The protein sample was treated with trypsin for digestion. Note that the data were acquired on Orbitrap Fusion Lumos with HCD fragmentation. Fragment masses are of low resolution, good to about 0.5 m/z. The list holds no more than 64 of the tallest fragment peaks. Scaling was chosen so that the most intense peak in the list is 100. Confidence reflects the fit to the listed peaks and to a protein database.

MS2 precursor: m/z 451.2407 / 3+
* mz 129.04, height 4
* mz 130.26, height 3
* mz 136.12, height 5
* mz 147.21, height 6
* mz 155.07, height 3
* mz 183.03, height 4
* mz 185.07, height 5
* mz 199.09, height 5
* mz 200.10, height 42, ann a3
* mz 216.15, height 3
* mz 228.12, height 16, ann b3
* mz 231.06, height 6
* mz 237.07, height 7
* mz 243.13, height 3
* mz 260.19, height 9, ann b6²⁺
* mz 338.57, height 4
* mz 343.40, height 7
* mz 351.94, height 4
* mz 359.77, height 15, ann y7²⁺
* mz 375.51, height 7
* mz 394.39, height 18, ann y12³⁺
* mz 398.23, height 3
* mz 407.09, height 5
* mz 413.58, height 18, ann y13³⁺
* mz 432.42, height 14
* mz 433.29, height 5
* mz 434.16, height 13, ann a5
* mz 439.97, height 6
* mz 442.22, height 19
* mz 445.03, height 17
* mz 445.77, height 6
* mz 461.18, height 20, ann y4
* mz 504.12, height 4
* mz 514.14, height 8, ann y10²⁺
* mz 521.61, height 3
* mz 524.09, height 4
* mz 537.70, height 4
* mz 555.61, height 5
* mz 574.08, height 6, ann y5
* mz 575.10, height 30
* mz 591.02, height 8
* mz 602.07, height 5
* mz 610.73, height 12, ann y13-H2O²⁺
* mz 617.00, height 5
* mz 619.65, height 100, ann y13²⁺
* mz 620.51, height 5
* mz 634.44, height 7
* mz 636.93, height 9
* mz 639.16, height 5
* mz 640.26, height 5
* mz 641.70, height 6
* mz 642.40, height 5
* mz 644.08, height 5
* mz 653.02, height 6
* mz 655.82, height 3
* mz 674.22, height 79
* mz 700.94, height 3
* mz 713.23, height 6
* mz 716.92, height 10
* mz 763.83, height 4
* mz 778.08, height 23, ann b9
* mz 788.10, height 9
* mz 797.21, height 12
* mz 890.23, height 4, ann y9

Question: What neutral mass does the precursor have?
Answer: Computed: 1350.700 Da. Method: (m/z − 1.00728) × 3.

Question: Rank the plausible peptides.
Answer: IGGPHGDSGLTGRK (high)

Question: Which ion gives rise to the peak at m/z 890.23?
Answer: The ion y9 accounts for m/z 890.23: the last 9 residues (GDSGLTGRK), charge 1+.

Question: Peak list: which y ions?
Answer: y4, y5, y7, y9, y10, y12 and y13.

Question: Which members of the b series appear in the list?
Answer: b3, b6 and b9.

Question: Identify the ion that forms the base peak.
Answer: The ion y13²⁺ accounts for m/z 619.65: the last 13 residues (GGPHGDSGLTGRK), charge 2+.